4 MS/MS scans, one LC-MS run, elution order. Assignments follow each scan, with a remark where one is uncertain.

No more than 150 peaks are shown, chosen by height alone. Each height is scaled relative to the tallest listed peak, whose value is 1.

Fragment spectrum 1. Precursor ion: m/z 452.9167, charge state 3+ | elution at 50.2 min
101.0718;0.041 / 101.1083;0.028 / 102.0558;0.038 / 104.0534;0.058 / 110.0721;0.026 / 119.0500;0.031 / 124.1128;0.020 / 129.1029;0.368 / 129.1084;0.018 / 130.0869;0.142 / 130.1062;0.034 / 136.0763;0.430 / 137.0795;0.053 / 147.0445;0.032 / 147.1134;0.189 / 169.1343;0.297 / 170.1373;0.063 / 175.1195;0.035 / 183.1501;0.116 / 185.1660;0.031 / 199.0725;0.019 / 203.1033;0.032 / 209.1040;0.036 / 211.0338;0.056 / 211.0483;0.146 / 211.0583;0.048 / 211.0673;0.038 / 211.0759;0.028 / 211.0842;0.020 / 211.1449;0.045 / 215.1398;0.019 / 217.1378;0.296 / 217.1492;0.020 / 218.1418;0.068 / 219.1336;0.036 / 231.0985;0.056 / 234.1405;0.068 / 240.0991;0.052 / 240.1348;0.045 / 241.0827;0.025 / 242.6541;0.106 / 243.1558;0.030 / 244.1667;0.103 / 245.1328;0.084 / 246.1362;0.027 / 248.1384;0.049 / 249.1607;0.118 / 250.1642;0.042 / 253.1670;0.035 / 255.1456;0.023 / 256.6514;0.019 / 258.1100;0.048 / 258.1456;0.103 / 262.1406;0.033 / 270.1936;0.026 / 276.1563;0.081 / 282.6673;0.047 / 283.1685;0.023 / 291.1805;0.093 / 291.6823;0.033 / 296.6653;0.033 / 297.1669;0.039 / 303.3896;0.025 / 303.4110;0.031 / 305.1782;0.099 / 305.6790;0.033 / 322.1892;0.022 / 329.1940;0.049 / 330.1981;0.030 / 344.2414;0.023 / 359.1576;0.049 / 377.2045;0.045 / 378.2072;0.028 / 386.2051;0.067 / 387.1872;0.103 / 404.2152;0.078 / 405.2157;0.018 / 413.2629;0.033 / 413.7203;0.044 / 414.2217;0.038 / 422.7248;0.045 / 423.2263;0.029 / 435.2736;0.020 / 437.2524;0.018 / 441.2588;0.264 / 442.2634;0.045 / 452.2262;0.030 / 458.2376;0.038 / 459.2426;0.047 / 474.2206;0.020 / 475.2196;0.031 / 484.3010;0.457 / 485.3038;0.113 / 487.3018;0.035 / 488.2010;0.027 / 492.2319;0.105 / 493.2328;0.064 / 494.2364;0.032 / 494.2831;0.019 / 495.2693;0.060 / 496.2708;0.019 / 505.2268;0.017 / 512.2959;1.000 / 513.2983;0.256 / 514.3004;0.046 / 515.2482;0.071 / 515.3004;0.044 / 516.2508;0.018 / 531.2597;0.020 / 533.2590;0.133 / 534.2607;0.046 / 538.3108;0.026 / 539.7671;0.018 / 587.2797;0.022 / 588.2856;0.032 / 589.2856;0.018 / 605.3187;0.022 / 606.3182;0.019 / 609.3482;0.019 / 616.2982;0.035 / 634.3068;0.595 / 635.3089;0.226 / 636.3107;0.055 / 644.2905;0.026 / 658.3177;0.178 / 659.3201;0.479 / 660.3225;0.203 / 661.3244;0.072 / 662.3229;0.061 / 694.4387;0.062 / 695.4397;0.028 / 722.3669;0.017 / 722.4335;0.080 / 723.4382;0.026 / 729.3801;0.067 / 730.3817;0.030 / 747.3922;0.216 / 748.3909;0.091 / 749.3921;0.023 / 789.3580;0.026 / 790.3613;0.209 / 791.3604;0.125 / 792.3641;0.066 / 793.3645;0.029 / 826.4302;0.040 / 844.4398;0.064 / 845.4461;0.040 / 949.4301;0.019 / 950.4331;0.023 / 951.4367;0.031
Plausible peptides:
  LRGNAPLTEQEK at M+1 - confident
Molecular formula: C57H98N18O20
Calculated monoisotopic mass: 1354.7205 Da
Peak annotations: y1+ (147.1134) | y2+ (276.1563) | y3+ (404.2152) | y4+ (533.2590) | y5+ (634.3068) | y6+ (747.3922) | y7+ (844.4398) | y7++ (422.7248) | b2+ (270.1936) | b4+ (441.2588) | b5+ (512.2959) | b5++ (256.6514) | b6+ (609.3482) | b6++ (305.1782) | b7+ (722.4335) | b11++ (605.3187) | y1-H2O+ (129.1029) | y1-NH3+ (130.0869) | y2-H2O+ (258.1456) | y3-H2O+ (386.2051) | y3-NH3+ (387.1872) | y4-H2O+ (515.2482) | y5-H2O+ (616.2982) | y6-H2O+ (729.3801) | y7-H2O+ (826.4302) | y7-H2O++ (413.7203) | b2-NH3+ (253.1670) | b5-H2O+ (494.2831) | b5-NH3+ (495.2693) | b5-NH3++ (248.1384) | b6-NH3++ (296.6653) | a4+ (413.2629) | a5+ (484.3010) | a7+ (694.4387) | internal PL-CO (183.1501) | internal TE-CO (203.1033) | internal PL (211.1449) | internal LT (215.1398) | internal TE (231.0985) | internal EQ-H2O (240.0991) | internal EQ (258.1100) | internal TEQ (359.1576) | internal TEQE (488.2010) | Q immonium (101.0718) | K immonium (101.1083) | E immonium (102.0558) | y1-H2O+ isotope (130.1062) | b6-NH3++ isotope (297.1669) | b6++ isotope (305.6790) | y3+ isotope (405.2157) | y7-H2O++ isotope (414.2217) | y7++ isotope (423.2263) | b4+ isotope (442.2634) | a5+ isotope (485.3038) | b5-NH3+ isotope (496.2708) | b5+ isotope (513.2983) | b5+ 2nd isotope (514.3004) | y4-H2O+ isotope (516.2508) | y4+ isotope (534.2607) | y5+ isotope (635.3089) | y5+ 2nd isotope (636.3107) | a7+ isotope (695.4397) | b7+ isotope (723.4382) | y6-H2O+ isotope (730.3817) | y6+ isotope (748.3909) | y6+ 2nd isotope (749.3921) | y7+ isotope (845.4461)

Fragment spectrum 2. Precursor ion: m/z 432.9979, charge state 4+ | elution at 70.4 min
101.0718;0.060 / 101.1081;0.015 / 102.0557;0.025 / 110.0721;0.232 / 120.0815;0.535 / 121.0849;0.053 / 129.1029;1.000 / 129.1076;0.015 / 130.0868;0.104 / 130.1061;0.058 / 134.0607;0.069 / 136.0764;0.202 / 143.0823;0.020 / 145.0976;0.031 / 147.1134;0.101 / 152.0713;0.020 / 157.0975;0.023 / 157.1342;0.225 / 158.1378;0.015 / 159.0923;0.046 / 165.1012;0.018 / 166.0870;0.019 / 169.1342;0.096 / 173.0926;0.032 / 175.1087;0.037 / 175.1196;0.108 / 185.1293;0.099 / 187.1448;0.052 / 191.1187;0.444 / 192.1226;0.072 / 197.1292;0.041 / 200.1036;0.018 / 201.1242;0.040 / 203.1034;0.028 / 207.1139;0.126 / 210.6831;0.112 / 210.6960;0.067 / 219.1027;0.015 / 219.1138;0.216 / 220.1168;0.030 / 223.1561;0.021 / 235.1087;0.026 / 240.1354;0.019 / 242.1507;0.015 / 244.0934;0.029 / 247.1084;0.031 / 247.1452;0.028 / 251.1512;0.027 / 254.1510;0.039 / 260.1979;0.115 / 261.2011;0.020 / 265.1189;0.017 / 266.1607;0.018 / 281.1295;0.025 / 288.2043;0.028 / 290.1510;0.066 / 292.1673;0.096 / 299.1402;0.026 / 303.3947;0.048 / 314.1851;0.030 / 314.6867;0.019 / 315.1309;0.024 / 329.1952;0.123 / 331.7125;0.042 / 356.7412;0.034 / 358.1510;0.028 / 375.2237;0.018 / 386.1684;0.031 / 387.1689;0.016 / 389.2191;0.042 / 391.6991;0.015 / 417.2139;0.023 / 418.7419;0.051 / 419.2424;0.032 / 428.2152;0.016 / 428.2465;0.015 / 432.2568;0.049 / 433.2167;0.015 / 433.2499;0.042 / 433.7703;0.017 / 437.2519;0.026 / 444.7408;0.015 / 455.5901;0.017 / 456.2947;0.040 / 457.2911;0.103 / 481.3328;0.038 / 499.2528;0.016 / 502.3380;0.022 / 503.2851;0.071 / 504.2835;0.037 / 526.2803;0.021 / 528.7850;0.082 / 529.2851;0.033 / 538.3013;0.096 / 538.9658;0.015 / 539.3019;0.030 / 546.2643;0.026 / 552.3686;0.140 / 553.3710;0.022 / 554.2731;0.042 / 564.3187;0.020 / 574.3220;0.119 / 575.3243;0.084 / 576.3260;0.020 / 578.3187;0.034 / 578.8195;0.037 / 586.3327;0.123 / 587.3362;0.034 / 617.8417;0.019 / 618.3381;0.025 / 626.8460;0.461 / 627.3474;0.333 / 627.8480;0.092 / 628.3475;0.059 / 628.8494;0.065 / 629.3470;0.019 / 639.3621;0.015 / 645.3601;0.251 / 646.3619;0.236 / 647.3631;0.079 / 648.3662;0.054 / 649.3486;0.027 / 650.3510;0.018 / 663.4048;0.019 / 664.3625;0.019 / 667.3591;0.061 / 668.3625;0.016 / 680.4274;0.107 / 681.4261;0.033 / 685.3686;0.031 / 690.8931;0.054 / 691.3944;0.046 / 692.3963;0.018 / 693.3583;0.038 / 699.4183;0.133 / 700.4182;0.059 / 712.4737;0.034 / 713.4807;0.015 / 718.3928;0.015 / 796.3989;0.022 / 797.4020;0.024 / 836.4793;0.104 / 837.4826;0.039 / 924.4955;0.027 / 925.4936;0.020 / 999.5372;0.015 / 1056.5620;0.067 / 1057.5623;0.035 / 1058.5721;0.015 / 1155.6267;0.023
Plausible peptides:
  IAYKPVGYHLEKPGR at M+1 - confident
Molecular formula: C81H126N22O20
Calculated monoisotopic mass: 1726.9519 Da
Peak annotations: y1+ (175.1196) | y3+ (329.1952) | y3++ (165.1012) | y4+ (457.2911) | y5+ (586.3327) | y6+ (699.4183) | y7+ (836.4793) | y7++ (418.7419) | y8+ (999.5372) | y9+ (1056.5620) | y9++ (528.7850) | y10+ (1155.6267) | y10++ (578.3187) | y11++ (626.8460) | y12++ (690.8931) | y14+++ (538.9658) | b2+ (185.1293) | y11-H2O++ (617.8417) | y11-NH3++ (618.3381) | a2+ (157.1342) | parent-H2O++++ (428.2465) | internal PVG (254.1510) | internal GYH (358.1510) | internal YKP (389.2191) | internal PVGY (417.2139) | internal PVGYH (554.2731) | internal PVGYHL (667.3591) | K immonium (101.1081) | E immonium (102.0557) | H immonium (110.0721) | Y immonium (136.0764) | a2+ isotope (158.1378) | y7++ isotope (419.2424) | y9++ isotope (529.2851) | y14+++ isotope (539.3019) | y10++ isotope (578.8195) | y5+ isotope (587.3362) | y11++ isotope (627.3474) | y11++ 2nd isotope (627.8480) | y11++ 3rd isotope (628.3475) | internal PVGYHL isotope (668.3625) | y12++ isotope (691.3944) | y6+ isotope (700.4182) | y7+ isotope (837.4826) | y9+ isotope (1057.5623) | y9+ 2nd isotope (1058.5721)

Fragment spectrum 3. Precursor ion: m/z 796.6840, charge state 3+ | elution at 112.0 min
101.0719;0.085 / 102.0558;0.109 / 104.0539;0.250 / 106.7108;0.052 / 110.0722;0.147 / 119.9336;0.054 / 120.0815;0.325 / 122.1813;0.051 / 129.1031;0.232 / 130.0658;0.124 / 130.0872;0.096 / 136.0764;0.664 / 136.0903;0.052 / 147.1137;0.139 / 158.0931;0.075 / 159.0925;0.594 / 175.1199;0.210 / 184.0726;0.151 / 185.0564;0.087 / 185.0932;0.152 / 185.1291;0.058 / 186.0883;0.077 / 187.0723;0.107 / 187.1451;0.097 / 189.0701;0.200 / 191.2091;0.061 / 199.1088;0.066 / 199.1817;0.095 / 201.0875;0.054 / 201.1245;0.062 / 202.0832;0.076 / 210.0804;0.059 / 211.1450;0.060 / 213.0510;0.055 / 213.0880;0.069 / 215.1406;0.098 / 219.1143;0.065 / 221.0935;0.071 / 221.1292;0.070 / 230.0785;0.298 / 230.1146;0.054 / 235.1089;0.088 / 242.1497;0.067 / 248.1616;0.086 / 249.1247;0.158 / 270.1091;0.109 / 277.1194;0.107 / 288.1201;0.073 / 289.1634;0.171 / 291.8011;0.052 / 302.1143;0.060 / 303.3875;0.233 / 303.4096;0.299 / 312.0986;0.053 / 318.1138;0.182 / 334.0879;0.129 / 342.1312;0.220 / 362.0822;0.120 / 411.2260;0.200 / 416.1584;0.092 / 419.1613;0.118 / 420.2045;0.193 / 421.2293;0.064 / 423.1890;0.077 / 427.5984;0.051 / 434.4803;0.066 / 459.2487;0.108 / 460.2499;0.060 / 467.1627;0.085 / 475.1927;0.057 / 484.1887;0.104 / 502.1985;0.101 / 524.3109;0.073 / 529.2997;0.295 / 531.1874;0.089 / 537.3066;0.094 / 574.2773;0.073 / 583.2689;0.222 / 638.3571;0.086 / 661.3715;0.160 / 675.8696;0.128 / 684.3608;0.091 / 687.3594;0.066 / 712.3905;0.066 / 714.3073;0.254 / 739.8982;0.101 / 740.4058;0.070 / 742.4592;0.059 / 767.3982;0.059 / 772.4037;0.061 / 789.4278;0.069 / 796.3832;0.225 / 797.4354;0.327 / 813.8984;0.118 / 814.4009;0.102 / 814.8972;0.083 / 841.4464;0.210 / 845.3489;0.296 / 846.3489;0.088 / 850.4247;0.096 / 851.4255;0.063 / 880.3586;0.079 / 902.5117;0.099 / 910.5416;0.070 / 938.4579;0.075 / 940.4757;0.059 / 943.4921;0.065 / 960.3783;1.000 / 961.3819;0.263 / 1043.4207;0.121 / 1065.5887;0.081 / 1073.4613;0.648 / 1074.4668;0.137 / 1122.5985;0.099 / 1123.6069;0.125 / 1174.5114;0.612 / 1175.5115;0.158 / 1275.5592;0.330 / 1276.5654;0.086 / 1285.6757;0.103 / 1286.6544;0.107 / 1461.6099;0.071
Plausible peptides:
  NDWDNDPEDYGYLQHIYTK at M+2 - probable
  NDWDN(+0.98)DPEDYGYLQHIYTK at M+1 - unlikely
Deamidation and a 13C precursor both add about 1 Da.
Molecular formula: C107H144N26O37
Calculated monoisotopic mass: 2385.0186 Da
Peak annotations (first sequence): y1+ (147.1137) | y2+ (248.1616) | y3+ (411.2260) | y4+ (524.3109) | y5+ (661.3715) | y6+ (789.4278) | y7+ (902.5117) | y8+ (1065.5887) | y9+ (1122.5985) | y10+ (1285.6757) | y13++ (813.8984) | b2+ (230.0785) | b3+ (416.1584) | b4+ (531.1874) | y1-H2O+ (129.1031) | y1-NH3+ (130.0872) | y6-NH3+ (772.4037) | b2-NH3+ (213.0510) | a2+ (202.0832) | internal DPE (342.1312) | Q immonium (101.0719) | E immonium (102.0558) | H immonium (110.0722) | Y immonium (136.0764) | W immonium (159.0925) | y13++ isotope (814.4009) | y13++ 2nd isotope (814.8972) | y9+ isotope (1123.6069)

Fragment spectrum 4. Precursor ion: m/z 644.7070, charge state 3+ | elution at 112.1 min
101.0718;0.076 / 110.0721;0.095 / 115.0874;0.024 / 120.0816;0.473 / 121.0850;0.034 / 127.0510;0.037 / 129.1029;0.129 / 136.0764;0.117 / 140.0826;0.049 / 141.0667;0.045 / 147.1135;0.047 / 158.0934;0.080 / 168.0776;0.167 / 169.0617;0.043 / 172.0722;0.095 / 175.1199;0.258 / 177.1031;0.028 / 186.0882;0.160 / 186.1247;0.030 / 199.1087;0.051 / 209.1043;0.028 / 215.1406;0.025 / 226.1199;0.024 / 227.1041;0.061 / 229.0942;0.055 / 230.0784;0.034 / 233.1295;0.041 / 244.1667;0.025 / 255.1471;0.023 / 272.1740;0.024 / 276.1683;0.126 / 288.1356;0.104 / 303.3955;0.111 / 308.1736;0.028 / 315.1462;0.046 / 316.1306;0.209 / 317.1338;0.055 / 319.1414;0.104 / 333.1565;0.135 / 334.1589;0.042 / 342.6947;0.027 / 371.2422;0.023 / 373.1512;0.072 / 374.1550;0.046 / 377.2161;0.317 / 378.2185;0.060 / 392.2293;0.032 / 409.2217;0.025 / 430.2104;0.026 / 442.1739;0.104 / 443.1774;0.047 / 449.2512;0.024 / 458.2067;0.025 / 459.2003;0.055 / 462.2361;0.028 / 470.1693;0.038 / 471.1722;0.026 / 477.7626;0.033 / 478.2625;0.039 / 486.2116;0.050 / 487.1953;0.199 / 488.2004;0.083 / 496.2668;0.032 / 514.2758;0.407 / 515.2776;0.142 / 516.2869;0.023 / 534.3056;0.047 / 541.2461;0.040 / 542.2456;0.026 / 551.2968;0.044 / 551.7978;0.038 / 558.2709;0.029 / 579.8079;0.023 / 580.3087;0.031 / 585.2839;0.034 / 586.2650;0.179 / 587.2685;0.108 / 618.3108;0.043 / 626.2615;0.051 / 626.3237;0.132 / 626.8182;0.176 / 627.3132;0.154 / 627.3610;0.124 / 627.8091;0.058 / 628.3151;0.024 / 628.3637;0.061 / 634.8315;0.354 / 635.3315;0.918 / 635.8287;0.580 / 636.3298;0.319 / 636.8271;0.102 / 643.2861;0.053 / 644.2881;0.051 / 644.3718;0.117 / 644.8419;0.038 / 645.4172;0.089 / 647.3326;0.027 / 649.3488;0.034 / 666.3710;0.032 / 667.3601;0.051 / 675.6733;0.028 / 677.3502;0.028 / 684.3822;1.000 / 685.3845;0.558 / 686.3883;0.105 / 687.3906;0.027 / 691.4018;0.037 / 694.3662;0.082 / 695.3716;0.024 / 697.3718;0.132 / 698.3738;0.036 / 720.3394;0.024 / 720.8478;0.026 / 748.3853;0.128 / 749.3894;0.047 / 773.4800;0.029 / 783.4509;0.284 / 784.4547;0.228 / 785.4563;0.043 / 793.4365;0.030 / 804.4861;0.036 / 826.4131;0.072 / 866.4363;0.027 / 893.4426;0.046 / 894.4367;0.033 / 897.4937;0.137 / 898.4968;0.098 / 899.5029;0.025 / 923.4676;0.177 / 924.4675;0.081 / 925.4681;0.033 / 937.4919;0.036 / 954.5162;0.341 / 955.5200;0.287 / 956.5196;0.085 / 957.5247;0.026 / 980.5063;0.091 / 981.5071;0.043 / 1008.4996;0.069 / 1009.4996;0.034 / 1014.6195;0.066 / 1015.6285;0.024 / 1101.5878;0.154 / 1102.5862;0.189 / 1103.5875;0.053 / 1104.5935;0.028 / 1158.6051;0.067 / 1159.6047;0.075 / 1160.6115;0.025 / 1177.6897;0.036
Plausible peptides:
  NGGVGQLKYPLLSDLTKK at M+1 - likely
Peak annotations: y1+ (147.1135) | y6+ (691.4018) | y7+ (804.4861) | y9+ (1014.6195) | y10+ (1177.6897) | b2+ (172.0722) | b3+ (229.0942) | b7+ (626.3237) | y1-H2O+ (129.1029) | parent+++ (644.3718) | Q immonium (101.0718) | Y immonium (136.0764) | y9+ isotope (1015.6285)

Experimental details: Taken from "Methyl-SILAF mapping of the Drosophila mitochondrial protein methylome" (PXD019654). The sample under study is from Drosophila melanogaster. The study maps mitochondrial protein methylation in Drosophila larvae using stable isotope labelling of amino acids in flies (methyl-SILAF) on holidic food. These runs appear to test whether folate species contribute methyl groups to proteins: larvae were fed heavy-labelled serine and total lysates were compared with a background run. Digestion protease: trypsin. The fragments were produced by HCD.